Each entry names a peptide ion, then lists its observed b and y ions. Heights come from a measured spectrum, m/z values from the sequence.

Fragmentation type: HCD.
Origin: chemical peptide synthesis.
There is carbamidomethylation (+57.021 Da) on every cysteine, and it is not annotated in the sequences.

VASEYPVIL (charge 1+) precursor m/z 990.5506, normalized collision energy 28
[
132.102|2 = y(1)+
171.113|3 = b(2)+
245.186|23 = y(2)+
258.145|2 = b(3)+
344.254|1 = y(3)+
387.187|12 = b(4)+
441.307|100 = y(4)+
550.251|26 = b(5)+
604.370|19 = y(5)+
647.304|19 = b(6)+
746.372|20 = b(7)+
859.456|17 = b(8)+
]

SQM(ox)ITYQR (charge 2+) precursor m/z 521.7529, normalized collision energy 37
[
175.119|32 = y(1)+
216.098|57 = b(2)+
303.178|14 = y(2)+
363.133|19 = b(3)+
466.241|32 = y(3)+
567.289|100 = y(4)+
680.373|83 = y(5)+
827.408|31 = y(6)+
]

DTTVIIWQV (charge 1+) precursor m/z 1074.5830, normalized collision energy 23
[
246.145|21 = y(2)+
417.198|45 = b(4)+
432.224|21 = y(3)+
530.282|100 = b(5)+
545.308|14 = y(4)+
643.366|98 = b(6)+
829.445|63 = b(7)+
957.504|32 = b(8)+
]

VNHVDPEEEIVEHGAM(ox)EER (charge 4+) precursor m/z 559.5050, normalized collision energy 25
[
175.119|4 = y(1)+
283.140|11 = b(5)++
304.162|9 = y(2)+
331.666|18 = b(6)++
351.178|7 = b(3)+
358.494|2 = y(9)+++
396.188|30 = b(7)++
423.182|24 = y(7)++
433.204|4 = y(3)+
439.203|2 = y(11)+++
450.246|11 = b(4)+
460.709|28 = b(8)++
482.217|2 = y(12)+++
487.703|26 = y(8)++
525.230|17 = b(9)++
537.238|93 = y(9)++
557.582|25 = y(14)+++
565.273|56 = b(5)+
580.240|3 = y(4)+
581.772|3 = b(10)++
593.780|78 = y(10)++
595.925|1 = y(15)+++
651.277|2 = y(5)+
658.301|75 = y(11)++
662.326|8 = b(6)+
708.298|16 = y(6)+
722.822|100 = y(12)++
787.344|7 = y(13)++
791.368|33 = b(7)+
835.870|4 = y(14)++
845.357|7 = y(7)+
920.411|15 = b(8)+
974.400|6 = y(8)+
1049.453|16 = b(9)+
]

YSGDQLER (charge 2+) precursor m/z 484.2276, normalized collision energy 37
[
175.119|38 = y(1)+
251.103|12 = b(2)+
304.162|13 = y(2)+
417.246|16 = y(3)+
423.151|1 = b(4)+
545.304|59 = y(4)+
660.331|11 = y(5)+
717.353|77 = y(6)+
804.385|100 = y(7)+
]

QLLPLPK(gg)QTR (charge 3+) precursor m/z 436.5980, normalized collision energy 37
[
175.119|18 = y(1)+
242.150|16 = b(2)+
276.167|14 = y(2)+
355.234|22 = b(3)+
372.212|79 = y(5)++
404.225|39 = y(3)+
428.754|4 = y(6)++
452.287|8 = b(4)+
477.280|4 = y(7)++
646.363|35 = y(4)+
743.416|100 = y(5)+
856.500|7 = y(6)+
953.553|6 = y(7)+
]

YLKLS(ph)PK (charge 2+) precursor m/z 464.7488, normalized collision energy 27
[
147.113|11 = y(1)+
244.166|66 = y(2)+
277.155|24 = b(2)+
326.675|10 = y(5)++
383.217|16 = y(6)++
405.250|3 = b(3)+
411.164|8 = y(3)+
518.334|5 = b(4)+
524.248|16 = y(4)+
652.343|100 = y(5)+
685.332|3 = b(5)+
765.427|33 = y(6)+
]

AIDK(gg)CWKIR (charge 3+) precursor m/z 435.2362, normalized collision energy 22
[
175.119|1 = y(1)+
185.128|7 = b(2)+
288.203|1 = y(2)+
300.155|2 = b(3)+
381.708|1 = y(5)++
502.777|8 = y(6)++
560.290|100 = y(7)++
616.832|11 = y(8)++
762.408|2 = y(5)+
]

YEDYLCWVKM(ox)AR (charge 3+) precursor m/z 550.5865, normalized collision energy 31
[
175.119|7 = y(1)+
246.156|5 = y(2)+
293.113|29 = b(2)+
393.191|6 = y(3)+
403.721|5 = y(6)++
408.140|18 = b(3)+
483.736|31 = y(7)++
521.286|12 = y(4)+
540.278|32 = y(8)++
620.355|10 = y(5)+
621.810|27 = y(9)++
679.323|100 = y(10)++
743.844|47 = y(11)++
806.434|21 = y(6)+
966.465|23 = y(7)+
1079.549|7 = y(8)+
]

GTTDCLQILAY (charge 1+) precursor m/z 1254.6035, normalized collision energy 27
[
375.151|8 = b(4)+
535.182|15 = b(5)+
607.345|8 = y(5)+
648.266|39 = b(6)+
776.324|65 = b(7)+
889.408|100 = b(8)+
1002.492|45 = b(9)+
1073.530|41 = b(10)+
]

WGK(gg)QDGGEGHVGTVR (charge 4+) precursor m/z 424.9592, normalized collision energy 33
[
175.119|15 = y(1)+
243.627|5 = b(3)++
244.108|2 = b(2)+
266.166|2 = y(5)++
274.187|4 = y(2)+
334.696|19 = y(6)++
363.206|26 = y(7)++
375.235|7 = y(3)+
427.728|9 = y(8)++
432.257|100 = y(4)+
456.238|24 = y(9)++
484.749|56 = y(10)++
485.243|27 = y(13)+++
486.246|6 = b(3)+
531.325|65 = y(5)+
542.263|37 = y(11)++
606.292|8 = y(12)++
668.384|13 = y(6)+
725.405|20 = y(7)+
854.448|3 = y(8)+
911.469|3 = y(9)+
968.491|4 = y(10)+
1083.518|3 = y(11)+
]